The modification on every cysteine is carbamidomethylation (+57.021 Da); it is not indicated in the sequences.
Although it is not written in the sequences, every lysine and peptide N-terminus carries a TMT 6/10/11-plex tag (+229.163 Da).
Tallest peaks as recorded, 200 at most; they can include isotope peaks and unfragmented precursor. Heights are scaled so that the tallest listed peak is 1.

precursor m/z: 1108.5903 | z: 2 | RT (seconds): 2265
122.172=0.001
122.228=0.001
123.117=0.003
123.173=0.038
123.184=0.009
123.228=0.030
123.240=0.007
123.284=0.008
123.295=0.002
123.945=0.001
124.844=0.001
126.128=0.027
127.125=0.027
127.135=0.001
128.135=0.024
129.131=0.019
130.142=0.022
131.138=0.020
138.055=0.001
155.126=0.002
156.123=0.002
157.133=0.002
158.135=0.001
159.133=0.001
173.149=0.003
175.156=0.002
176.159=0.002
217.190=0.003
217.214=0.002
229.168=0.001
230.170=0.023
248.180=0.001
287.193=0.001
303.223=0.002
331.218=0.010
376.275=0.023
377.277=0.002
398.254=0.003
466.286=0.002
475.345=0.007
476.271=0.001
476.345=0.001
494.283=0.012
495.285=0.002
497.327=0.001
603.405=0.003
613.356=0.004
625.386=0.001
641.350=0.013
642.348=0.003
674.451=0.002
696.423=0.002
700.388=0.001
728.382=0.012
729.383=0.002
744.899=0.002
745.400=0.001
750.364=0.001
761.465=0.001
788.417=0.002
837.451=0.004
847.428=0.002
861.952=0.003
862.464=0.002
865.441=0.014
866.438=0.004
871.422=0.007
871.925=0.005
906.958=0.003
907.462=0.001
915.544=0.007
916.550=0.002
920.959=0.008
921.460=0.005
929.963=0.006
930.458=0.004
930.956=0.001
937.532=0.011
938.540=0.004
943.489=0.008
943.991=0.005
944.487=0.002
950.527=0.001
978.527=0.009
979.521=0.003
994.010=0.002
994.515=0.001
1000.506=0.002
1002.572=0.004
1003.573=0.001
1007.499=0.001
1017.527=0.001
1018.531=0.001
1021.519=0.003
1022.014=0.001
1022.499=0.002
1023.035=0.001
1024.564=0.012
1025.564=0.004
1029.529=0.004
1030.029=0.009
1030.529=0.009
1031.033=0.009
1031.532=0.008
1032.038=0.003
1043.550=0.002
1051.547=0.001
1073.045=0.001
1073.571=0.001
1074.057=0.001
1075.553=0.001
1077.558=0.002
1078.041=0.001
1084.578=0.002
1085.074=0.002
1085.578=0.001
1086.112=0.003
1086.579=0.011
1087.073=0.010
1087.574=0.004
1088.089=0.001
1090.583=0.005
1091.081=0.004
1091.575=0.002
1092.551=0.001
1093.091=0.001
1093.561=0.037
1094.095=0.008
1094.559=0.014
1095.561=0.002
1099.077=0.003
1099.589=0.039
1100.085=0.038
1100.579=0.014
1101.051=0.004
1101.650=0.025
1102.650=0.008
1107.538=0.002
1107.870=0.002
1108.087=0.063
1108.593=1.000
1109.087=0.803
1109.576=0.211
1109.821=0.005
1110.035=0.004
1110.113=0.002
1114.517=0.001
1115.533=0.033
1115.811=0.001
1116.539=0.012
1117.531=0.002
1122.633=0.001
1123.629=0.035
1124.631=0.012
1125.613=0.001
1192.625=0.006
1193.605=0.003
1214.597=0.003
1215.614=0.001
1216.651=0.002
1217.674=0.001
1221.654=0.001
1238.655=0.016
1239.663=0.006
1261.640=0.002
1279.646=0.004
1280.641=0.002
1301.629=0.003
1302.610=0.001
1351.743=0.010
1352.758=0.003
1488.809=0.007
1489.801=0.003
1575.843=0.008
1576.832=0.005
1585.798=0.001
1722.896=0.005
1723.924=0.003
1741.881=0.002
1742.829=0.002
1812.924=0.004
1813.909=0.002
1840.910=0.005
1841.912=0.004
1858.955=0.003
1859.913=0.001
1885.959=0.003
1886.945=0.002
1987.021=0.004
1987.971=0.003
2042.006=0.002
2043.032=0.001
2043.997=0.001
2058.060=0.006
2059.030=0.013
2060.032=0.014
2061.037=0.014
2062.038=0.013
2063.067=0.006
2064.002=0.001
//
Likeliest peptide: TYFSHIDVSPGSAQVK with a sodium ion in place of a proton (+21.982 Da) (unlocalised), 90%
Peak assignments:
tag reporter: 126.128
tag reporter: 127.125
tag reporter: 127.135
tag reporter: 128.135
tag reporter: 129.131
tag reporter: 130.142
tag reporter: 131.138
intact tag: 230.170
a1: 303.223
b1: 331.218
y1: 376.275
y1 M+1: 377.277
a2: 466.286
y2: 475.345
b2-18: 476.271
y2 M+1: 476.345
b2: 494.283
b2 M+1: 495.285
y3: 603.405
a3: 613.356
b3: 641.350
b3 M+1: 642.348
y4: 674.451
a4: 700.388
b4: 728.382
b4 M+1: 729.383
y12^2: 744.899
y12^2 M+1: 745.400
y5: 761.465
y13^2: 788.417
a5: 837.451
b5-18: 847.428
y14^2: 861.952
b5: 865.441
b5 M+1: 866.438
b14^2: 871.422
b14^2 M+1: 871.925
y7: 915.544
y7 M+1: 916.550
b15^2: 920.959
b15^2 M+1: 921.460
y15^2: 943.489
y15^2 M+1: 943.991
y15^2 M+2: 944.487
a6: 950.527
b6: 978.527
y8: 1002.572
y8 M+1: 1003.573
parent-18^2: 1099.589
parent-18^2 M+1: 1100.085
parent-18^2 M+2: 1100.579
y9: 1101.650
y9 M+1: 1102.650
parent^2: 1108.593
parent^2 M+1: 1109.087
b7: 1115.533
b7 M+1: 1116.539
b8: 1214.597
y10: 1238.655
y10 M+1: 1239.663
b9: 1301.629
y11: 1351.743
y11 M+1: 1352.758
y12: 1488.809
y12 M+1: 1489.801
y13: 1575.843
y13 M+1: 1576.832
y14: 1722.896
b15: 1840.910
b15 M+1: 1841.912
y15: 1885.959

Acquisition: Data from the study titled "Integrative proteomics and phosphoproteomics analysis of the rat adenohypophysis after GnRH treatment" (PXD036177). The sample was obtained from Rattus norvegicus. The sample: material: adenohypophysis; multiplexed conditions: negative control and GnRH (gonadorelin) treated. Enzyme used for proteolysis: trypsin. MS/MS on Q Exactive HF, fragmentation by HCD.